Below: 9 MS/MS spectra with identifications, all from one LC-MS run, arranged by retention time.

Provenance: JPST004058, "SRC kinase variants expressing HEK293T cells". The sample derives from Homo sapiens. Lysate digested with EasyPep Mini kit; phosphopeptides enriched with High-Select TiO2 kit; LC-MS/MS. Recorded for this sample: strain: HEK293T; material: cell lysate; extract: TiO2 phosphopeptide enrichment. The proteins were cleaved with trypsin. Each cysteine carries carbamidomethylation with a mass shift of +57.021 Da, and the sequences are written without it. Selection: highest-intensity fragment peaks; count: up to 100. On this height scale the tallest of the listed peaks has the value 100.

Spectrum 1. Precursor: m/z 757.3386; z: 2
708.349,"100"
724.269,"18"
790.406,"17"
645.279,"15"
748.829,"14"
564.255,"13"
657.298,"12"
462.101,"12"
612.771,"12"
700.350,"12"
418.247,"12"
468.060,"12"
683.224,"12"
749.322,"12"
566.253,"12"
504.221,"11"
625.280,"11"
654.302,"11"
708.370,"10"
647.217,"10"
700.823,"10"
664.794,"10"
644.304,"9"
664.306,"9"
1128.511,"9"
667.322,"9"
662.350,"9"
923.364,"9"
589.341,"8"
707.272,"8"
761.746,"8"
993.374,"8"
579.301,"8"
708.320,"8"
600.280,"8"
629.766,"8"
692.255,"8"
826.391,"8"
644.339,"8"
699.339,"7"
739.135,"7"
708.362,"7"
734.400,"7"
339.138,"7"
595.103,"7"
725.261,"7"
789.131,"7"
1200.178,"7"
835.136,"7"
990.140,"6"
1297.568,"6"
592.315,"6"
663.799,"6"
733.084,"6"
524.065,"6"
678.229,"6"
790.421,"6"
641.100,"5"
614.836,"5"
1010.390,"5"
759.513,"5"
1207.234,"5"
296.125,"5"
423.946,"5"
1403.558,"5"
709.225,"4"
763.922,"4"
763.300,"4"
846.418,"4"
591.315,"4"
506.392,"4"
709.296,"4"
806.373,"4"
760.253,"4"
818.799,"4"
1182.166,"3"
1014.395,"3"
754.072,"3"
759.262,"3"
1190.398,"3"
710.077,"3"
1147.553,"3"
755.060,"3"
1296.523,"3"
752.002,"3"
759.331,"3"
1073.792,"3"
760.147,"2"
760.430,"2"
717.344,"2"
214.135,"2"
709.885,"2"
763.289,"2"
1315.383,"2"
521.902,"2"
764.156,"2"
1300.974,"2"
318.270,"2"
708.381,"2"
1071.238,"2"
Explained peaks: 591.315 y_7 | 662.350 y_8 | 790.406 y_10 | 1147.553 y_14 | 724.269 b_7 | 923.364 b_10 | 1010.390 b_11 | 1296.523 b_15 | 644.339 y_8-H2O | 644.304 y_16-H3PO4++ | 763.289 b_8-H2O | 993.374 b_11-NH3 | 564.255 b_14-H3PO4++ | 339.138 a_3 | 708.349 precursor-H3PO4++ | 748.829 precursor-NH3++
Peptide: KAS[Phospho]GGQDGAASSAGAAK
How sure: 99%
Other contenders: -
Mods: phosphorylation on S3
From protein: Nucleolar pre-ribosomal-associated protein 1 (URB1, O60287)
Species: Homo sapiens
Residues the ladder does not order: K1-S3, G4-D7, G8-A9, S12-A15, A16-K17

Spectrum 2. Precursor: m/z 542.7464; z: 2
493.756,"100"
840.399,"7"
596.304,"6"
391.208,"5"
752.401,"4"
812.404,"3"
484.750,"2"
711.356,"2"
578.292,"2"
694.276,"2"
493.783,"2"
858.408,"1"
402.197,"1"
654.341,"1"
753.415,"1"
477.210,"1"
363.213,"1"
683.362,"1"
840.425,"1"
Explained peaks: 694.276 y_6 | 391.208 b_3 | 402.197 y_4-H3PO4 | 596.304 y_6-H3PO4 | 752.401 y_7-H3PO4 | 654.341 b_6-H3PO4 | 711.356 b_7-H3PO4 | 840.399 b_8-H3PO4 | 363.213 a_3 | 493.756 precursor-H3PO4++
Peptide: AYRPPS[Phospho]GEK
How sure: 99%
Other contenders: -
Mods: phosphorylation on S6
From protein: NK-tumor recognition protein (NKTR, P30414)
Species: Homo sapiens
Residues the ladder does not order: A1-R3, P4-K9

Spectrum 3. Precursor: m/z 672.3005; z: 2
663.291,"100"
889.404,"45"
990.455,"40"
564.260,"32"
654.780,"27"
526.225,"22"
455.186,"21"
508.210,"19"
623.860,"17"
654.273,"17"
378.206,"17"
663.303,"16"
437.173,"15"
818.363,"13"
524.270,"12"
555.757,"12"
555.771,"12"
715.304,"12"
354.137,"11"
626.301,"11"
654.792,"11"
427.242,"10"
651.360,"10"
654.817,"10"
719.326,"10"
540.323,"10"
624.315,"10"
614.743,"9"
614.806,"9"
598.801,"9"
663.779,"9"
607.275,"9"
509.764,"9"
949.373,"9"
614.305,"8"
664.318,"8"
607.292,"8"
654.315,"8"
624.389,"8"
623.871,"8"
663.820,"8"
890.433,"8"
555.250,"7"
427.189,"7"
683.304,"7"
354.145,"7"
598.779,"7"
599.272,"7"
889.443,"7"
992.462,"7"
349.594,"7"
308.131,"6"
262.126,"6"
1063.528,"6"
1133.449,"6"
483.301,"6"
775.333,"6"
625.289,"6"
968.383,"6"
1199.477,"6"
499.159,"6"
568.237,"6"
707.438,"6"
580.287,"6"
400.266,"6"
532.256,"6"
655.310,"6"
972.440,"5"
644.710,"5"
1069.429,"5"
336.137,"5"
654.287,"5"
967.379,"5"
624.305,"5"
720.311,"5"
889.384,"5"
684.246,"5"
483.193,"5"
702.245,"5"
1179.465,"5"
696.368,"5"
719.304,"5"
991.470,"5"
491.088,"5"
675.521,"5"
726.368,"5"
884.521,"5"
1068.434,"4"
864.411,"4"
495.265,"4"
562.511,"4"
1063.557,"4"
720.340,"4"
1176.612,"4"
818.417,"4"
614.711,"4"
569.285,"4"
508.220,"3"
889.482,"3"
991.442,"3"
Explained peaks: 719.304 y_5 | 818.363 y_6 | 889.404 y_7 | 990.455 y_8 | 564.260 y_9++ | 354.145 b_3 | 455.186 b_4 | 526.225 b_5 | 625.289 b_6 | 967.379 b_8 | 1068.434 b_9 | 972.440 y_8-H2O | 555.250 y_9-H2O++ | 555.757 y_9-NH3++ | 598.779 y_10-H2O++ | 599.272 y_10-NH3++ | 437.173 b_4-H2O | 508.210 b_5-H2O | 607.292 b_6-H2O | 949.373 b_8-H2O | 1179.465 b_10-H2O | 427.189 a_4 | 663.291 precursor-H2O++ | 663.779 precursor-NH3++ | 968.383 b_8 iso1 | 1069.429 b_9 iso1
Peptide: ESHTAVVY[Phospho]TEK
How sure: 99%
Other contenders: -
Mods: phosphorylation on Y8
From protein: Host cell factor 1 (HCFC1, P51610)
Species: Homo sapiens
Residues the ladder does not order: E1-S2, V7-Y8, E10-K11

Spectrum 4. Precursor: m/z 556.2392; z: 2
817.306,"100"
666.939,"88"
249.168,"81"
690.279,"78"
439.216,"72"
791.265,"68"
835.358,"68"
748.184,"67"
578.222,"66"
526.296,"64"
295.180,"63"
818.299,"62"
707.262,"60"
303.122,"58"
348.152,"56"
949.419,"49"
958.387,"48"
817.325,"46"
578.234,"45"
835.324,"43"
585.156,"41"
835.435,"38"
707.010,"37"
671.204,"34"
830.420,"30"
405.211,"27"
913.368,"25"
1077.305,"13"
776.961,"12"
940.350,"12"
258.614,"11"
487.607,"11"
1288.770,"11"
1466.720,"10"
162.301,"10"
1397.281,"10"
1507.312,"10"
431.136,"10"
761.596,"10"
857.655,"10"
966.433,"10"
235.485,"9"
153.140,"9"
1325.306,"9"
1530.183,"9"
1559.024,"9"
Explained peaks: 578.222 y_4 | 707.262 y_5 | 835.324 y_6 | 405.211 b_3 | 817.306 y_6-H2O | 818.299 y_6-NH3
Peptide: YLQETY[Phospho]SK
How sure: 90%
Other contenders: -
Mods: phosphorylation on Y6
From protein: Ubiquitin-conjugating enzyme E2 C (UBE2C, O00762)
Species: Homo sapiens
Residues the ladder does not order: Y1-L2, T5-K8

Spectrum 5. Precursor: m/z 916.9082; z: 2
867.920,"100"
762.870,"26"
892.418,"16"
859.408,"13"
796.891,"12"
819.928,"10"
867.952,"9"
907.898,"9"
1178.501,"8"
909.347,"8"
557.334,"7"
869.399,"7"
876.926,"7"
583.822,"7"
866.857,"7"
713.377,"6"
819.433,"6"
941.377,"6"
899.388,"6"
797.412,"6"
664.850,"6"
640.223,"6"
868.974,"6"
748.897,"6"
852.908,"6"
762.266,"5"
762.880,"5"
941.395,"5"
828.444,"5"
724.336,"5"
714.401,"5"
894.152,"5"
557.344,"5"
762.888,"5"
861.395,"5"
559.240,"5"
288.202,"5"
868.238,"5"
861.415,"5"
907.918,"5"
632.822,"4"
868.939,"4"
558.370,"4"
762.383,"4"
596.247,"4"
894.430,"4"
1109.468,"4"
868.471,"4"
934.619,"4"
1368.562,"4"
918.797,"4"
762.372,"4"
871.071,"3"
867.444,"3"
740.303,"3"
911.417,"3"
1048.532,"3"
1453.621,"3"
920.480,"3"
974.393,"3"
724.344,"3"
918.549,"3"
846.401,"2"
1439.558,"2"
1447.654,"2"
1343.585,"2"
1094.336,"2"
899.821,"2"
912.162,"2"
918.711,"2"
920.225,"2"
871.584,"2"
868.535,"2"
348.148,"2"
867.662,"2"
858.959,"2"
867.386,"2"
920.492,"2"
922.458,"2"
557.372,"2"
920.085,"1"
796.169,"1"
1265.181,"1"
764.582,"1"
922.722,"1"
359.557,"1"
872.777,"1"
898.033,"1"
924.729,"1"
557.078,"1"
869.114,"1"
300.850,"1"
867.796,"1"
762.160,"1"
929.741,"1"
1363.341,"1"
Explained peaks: 288.202 y_2 | 557.344 y_5 | 724.336 y_6 | 892.418 y_8 | 1048.532 y_9 | 762.372 y_13++ | 941.395 b_8 | 1109.468 b_10 | 664.850 y_12-H3PO4++ | 713.377 y_13-H3PO4++ | 796.891 y_14-H3PO4++ | 559.240 b_6-H3PO4 | 1178.501 b_11-H3PO4 | 1447.654 b_14-H3PO4 | 867.920 precursor-H3PO4++ | 907.898 precursor-H2O++ | 762.880 y_13++ iso1
Peptide: AAS[Phospho]PYSQRPAS[Phospho]PTAIR
How sure: 95%
Other contenders: -
Mods: phosphorylation on S3 and phosphorylation on S11
From protein: Plakophilin-4 (PKP4, Q99569)
Species: Homo sapiens
Residues the ladder does not order: A1-S3, P4-Q7, P9-A10, P12-A14, I15-R16

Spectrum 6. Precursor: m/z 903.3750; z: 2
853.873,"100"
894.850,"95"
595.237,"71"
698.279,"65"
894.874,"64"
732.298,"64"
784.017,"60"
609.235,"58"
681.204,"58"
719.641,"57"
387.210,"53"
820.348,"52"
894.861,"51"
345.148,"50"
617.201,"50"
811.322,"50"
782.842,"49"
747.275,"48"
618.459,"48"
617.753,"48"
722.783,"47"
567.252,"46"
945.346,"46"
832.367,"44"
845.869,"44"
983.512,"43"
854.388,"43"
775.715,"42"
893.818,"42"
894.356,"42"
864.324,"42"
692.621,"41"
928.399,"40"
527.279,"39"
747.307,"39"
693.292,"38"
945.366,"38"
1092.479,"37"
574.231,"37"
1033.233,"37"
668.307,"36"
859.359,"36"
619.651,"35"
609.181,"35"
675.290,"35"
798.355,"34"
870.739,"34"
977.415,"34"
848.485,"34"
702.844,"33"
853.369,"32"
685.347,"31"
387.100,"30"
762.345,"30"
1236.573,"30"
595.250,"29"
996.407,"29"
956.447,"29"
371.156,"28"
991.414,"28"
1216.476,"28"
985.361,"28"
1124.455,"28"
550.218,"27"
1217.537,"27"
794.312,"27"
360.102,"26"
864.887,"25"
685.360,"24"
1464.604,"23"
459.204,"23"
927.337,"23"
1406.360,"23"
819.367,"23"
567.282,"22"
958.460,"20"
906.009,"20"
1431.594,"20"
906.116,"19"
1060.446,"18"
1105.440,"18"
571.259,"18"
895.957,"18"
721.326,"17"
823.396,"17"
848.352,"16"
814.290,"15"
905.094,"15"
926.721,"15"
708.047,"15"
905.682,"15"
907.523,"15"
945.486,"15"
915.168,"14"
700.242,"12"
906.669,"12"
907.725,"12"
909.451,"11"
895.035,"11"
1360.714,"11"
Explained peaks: 747.307 y_5 | 848.352 y_6 | 1124.455 y_8 | 595.250 b_5 | 811.322 b_7 | 617.201 y_4-NH3 | 977.415 y_7-H2O | 567.252 a_5 | 854.388 precursor-H3PO4++ | 894.356 precursor-H2O++ | 894.861 precursor-NH3++
Peptide: VDENHSEFTLY[Phospho]ESR
How sure: 90%
Other contenders: -
Mods: phosphorylation on Y11
From protein: AT-rich interactive domain-containing protein 1A (ARID1A, O14497)
Species: Homo sapiens
Residues the ladder does not order: V1-H5, L10-R14

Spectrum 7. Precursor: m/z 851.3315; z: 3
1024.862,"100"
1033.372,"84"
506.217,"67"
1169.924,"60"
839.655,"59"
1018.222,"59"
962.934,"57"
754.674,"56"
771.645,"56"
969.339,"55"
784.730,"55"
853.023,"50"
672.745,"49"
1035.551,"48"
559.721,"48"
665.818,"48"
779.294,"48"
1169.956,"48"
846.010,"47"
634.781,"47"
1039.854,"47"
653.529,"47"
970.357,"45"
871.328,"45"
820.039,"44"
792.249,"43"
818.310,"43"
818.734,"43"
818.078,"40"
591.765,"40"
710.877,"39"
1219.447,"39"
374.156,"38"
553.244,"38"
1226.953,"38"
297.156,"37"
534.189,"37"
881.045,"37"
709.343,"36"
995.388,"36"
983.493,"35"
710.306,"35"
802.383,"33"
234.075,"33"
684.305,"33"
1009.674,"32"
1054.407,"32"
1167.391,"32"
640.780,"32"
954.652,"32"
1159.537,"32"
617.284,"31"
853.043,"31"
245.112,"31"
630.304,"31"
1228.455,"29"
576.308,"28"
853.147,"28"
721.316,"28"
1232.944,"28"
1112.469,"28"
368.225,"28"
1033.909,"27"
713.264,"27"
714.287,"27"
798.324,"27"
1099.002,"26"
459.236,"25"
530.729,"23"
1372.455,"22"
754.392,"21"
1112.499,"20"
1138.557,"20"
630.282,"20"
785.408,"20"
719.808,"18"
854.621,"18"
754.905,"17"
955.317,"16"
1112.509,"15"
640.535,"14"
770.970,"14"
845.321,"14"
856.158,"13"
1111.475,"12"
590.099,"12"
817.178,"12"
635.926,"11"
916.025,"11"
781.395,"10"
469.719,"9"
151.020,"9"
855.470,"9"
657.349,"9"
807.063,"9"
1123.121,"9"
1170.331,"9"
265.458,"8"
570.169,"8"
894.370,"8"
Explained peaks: 534.189 y_8++ | 969.339 y_15++ | 1033.372 y_16++ | 1169.924 y_18++ | 1226.953 y_19++ | 374.156 b_3 | 469.719 b_7++ | 634.781 b_10++ | 245.112 y_2-NH3 | 1024.862 y_16-NH3++ | 845.321 precursor-H2O+++
Peptide: VNCIQWHQDSGCLY[Phospho]SCSDDK
How sure: 85%
Other contenders: -
Mods: phosphorylation on Y14
From protein: WD repeat-containing protein 43 (WDR43, Q15061)
Species: Homo sapiens
Residues the ladder does not order: W6-H7, Q8-S10, G11-C12, L13-K20

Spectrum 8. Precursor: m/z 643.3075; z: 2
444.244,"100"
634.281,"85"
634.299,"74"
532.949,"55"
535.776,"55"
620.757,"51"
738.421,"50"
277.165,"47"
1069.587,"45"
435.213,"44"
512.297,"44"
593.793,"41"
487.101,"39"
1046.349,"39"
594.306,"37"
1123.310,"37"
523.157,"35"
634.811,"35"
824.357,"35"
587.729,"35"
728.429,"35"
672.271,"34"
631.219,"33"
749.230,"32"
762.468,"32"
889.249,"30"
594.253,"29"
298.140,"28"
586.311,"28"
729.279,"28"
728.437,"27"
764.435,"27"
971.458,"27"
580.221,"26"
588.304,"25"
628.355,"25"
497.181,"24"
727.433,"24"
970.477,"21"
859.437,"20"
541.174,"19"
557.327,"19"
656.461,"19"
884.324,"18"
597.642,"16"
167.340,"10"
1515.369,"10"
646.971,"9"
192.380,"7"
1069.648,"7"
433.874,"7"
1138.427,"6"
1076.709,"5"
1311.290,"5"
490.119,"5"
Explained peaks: 444.244 y_4 | 557.327 y_5 | 727.433 y_7 | 729.279 b_6 | 298.140 b_3-H2O | 824.357 b_7-H2O | 634.299 precursor-H2O++
Peptide: DTVY[Phospho]AVIPAEK
How sure: 90%
Other contenders: -
Mods: phosphorylation on Y4
From protein: ATP synthase mitochondrial F1 complex assembly factor 1 (ATPAF1, Q5TC12)
Species: Homo sapiens
Residues the ladder does not order: D1-Y4, A5-V6, P8-K11

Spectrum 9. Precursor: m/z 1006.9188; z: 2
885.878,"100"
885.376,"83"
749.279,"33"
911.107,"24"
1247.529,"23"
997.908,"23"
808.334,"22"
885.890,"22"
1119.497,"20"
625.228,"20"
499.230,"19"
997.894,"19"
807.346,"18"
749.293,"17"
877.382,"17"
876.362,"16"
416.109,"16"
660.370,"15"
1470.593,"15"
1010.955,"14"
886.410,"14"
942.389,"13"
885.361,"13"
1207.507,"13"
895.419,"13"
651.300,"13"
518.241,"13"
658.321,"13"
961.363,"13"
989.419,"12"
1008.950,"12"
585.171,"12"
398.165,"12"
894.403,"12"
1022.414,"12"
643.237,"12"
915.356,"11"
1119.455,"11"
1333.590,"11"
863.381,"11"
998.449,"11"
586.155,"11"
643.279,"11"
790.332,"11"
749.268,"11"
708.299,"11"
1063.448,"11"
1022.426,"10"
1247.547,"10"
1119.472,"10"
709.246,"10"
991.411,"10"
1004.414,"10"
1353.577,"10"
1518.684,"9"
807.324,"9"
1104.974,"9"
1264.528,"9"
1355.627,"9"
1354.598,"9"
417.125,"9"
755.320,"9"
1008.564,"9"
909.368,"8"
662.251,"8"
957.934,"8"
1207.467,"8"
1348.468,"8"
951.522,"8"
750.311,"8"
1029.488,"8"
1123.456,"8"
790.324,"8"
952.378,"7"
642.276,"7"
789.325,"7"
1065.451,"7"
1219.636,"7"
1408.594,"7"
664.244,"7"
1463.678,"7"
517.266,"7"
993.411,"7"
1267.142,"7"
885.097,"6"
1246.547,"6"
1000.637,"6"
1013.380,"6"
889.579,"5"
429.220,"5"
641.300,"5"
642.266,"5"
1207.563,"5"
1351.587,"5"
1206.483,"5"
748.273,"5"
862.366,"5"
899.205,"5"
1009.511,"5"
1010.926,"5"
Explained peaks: 662.251 y_5 | 749.293 y_6 | 862.366 y_7 | 991.411 y_8 | 1119.472 y_10 | 1206.483 y_11 | 1353.577 y_12 | 808.334 y_14++ | 885.376 y_16++ | 942.389 y_17++ | 398.165 b_4 | 807.324 b_7 | 1022.426 b_10 | 1264.528 b_12 | 1351.587 b_13 | 1408.594 b_14 | 643.237 b_6-NH3 | 789.325 b_7-H2O | 876.362 b_8-H2O | 1004.414 b_10-H2O | 1246.547 b_12-H2O | 1247.529 b_12-NH3 | 1333.590 b_13-H2O | 957.934 precursor-H3PO4++ | 997.908 precursor-H2O++ | 885.878 y_16++ iso1
Peptide: ENPGFDFSGAEISGNY[Phospho]TK
How sure: 95%
Other contenders: -
Mods: phosphorylation on Y16
From protein: NudC domain-containing protein 2 (NUDCD2, Q8WVJ2)
Species: Homo sapiens
Residues the ladder does not order: P3-G4, F5-D6, G9-A10, N15-K18